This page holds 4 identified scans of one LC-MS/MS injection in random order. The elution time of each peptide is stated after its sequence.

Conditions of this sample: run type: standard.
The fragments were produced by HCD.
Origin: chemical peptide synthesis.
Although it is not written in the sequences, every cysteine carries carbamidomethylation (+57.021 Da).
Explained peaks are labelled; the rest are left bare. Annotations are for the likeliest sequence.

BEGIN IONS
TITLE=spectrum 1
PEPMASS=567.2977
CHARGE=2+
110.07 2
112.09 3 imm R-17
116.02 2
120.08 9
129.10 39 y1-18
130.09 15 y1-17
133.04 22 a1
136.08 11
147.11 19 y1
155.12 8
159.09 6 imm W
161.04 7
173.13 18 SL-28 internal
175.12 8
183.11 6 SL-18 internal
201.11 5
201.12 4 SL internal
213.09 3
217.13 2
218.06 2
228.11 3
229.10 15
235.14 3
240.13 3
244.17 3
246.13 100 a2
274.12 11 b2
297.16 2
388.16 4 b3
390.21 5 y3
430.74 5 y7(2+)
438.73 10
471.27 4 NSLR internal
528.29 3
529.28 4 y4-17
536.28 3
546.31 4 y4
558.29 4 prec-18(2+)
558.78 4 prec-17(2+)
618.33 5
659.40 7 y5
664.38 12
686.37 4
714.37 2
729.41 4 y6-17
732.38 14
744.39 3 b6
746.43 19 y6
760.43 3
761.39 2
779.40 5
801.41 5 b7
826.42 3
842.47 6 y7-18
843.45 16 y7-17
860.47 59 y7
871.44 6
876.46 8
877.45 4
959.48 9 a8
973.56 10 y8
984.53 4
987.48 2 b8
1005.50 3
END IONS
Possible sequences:
1. CLNSLRGWK, 0.99
Eluted at 27.7 min

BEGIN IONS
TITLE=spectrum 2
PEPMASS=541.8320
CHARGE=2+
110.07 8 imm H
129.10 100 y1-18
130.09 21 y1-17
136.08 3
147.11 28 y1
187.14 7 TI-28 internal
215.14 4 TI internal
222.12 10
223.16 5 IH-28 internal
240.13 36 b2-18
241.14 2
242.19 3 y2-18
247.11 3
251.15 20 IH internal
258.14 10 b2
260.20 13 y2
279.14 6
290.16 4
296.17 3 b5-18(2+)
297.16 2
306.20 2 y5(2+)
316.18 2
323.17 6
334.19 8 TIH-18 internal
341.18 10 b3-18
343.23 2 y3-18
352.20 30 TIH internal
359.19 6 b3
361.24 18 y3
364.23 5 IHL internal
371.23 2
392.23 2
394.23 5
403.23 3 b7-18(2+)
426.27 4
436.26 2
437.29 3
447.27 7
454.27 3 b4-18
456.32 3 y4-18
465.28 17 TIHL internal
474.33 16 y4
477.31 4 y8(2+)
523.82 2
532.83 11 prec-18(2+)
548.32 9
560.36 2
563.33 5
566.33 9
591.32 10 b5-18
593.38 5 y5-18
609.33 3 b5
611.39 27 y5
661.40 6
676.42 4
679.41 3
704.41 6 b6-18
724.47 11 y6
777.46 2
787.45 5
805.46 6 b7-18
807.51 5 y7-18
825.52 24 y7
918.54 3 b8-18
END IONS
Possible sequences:
1. EKTIHLTLK, 0.99
Eluted at 24.4 min

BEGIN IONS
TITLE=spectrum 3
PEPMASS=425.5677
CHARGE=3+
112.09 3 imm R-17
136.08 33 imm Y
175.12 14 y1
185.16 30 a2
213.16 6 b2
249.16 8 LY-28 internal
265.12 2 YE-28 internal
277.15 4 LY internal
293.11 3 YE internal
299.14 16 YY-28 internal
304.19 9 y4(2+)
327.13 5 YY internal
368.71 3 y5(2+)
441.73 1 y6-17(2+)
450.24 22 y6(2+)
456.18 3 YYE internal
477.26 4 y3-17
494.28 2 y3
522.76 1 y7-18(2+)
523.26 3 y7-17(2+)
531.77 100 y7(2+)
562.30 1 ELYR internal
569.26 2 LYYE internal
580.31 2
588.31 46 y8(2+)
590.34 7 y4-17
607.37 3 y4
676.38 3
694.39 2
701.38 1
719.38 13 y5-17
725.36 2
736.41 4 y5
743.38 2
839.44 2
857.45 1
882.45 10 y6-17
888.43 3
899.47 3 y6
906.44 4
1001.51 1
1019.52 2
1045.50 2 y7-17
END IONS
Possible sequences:
1. VLYYELYRR, 0.99
Eluted at 33.3 min

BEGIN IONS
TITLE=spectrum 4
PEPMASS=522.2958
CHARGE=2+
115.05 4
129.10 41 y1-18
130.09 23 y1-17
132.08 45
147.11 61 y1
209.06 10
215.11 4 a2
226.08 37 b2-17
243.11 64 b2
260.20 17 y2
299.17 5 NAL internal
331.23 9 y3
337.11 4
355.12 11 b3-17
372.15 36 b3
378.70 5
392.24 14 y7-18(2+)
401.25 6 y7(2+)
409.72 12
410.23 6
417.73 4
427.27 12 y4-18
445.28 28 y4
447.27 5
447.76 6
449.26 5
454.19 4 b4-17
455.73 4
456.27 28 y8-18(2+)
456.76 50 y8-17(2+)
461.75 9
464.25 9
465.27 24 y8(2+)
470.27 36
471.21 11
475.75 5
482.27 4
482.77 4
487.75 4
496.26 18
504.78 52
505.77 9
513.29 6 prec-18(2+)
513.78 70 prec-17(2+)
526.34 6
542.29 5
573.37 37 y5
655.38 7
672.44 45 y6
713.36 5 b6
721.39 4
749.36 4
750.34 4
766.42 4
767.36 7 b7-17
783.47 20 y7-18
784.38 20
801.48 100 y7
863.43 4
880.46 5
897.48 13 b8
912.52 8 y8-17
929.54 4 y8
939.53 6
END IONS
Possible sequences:
1. NQEVKNALK, 0.99
Eluted at 46.5 min